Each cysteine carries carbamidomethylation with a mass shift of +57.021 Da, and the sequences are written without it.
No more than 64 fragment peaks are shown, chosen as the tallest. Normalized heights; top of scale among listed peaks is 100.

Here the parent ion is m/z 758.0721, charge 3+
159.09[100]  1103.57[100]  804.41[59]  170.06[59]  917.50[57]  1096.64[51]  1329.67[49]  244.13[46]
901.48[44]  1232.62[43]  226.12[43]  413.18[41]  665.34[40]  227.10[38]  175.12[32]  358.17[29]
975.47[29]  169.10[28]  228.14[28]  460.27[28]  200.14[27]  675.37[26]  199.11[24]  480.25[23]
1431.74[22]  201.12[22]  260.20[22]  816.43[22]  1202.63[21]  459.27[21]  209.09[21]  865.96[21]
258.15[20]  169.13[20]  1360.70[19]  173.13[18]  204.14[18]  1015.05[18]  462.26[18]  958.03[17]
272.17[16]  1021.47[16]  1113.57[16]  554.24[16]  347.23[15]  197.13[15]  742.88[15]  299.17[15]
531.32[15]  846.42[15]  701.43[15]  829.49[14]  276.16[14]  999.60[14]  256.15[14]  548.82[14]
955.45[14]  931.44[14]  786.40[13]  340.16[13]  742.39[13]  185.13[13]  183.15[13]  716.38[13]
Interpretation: DKNIAVTVASAVKEEADALAEK
Estimated confidence: 0.99
Modified residues: none
Explained intensity: 34%
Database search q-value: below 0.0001
Taxon: Bombyx mori
Ions assigned: 226.12 b2-H2O | 227.10 b2-NH3 | 244.13 b2 | 258.15 y2-H2O | 276.16 y2 | 299.17 int NIA | 340.16 b3-H2O | 358.17 b3 | 531.32 y5 | 716.38 y14 2+ | 816.43 y16 2+ | 846.42 y8 | 865.96 y17 2+ | 901.48 y18 2+ | 958.03 y19 2+ | 975.47 y9 | 1015.05 y20 2+ | 1103.57 y10 | 1202.63 y11 | 1360.70 y13 | 1431.74 y14
Looks chimeric with: WPEWLENVDSIK, 2+, precursor 758.38. Ions: 260.20 y2 | 347.23 y3 | 413.18 b3 | 462.26 y4 | 675.37 y6 | 804.41 y7 | 917.50 y8 | 1232.62 y10 | 1329.67 y11

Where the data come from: The sample is from Bombyx mori. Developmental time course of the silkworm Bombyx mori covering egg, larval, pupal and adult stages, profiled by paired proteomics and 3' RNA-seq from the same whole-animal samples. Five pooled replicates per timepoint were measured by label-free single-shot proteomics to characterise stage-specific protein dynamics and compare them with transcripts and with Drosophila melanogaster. Sample conditions: material: whole animal; time: pupa, day 3 post-pupation; stage: pupa. The digest was prepared with trypsin. Spectra were acquired by HCD fragmentation; the instrument was Orbitrap Exploris 480.